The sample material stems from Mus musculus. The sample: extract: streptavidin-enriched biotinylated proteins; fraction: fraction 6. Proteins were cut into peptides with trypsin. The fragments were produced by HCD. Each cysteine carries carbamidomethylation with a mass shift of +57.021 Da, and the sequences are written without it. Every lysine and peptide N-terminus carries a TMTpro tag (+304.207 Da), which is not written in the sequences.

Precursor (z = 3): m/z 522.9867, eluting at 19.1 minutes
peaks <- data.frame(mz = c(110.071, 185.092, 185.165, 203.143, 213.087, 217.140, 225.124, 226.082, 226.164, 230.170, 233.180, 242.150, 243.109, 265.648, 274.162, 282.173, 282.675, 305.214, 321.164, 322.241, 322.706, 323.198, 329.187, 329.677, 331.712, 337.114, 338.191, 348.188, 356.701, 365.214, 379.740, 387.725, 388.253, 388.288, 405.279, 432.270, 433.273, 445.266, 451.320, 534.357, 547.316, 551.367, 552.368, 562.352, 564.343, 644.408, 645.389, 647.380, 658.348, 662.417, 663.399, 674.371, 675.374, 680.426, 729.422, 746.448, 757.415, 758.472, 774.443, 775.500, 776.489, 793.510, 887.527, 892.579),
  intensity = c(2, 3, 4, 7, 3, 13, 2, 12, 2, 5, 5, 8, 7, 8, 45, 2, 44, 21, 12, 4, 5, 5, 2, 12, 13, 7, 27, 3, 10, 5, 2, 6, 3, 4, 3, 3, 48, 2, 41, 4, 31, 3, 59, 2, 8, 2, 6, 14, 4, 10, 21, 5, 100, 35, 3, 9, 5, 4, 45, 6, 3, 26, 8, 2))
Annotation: 451.320: y1, 226.164: y1^2+, 552.368: y2, 680.426: y3, 793.510: y4, 892.579: y5, 433.273: b1, 547.316: b2, 675.374: b3, 774.443: b4, 887.527: b5, 534.357: y2-H2O, 662.417: y3-H2O, 663.399: y3-NH3, 331.712: y3-H2O^2+, 775.500: y4-H2O, 776.489: y4-NH3, 388.253: y4-H2O^2+, 658.348: b3-NH3, 757.415: b4-NH3, 405.279: a1, 647.380: a3, 746.448: a4, 242.150: internal LQ, 243.109: internal NQ, 305.214: cleaved tag
Ranked matches: {"QNQVLQTK": "99%"}
Modified residues: only the fixed ones | Matched intensity: 64% | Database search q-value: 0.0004 | Precursor neutral mass: 1565.938 Da | Residues whose order the peaks leave open: none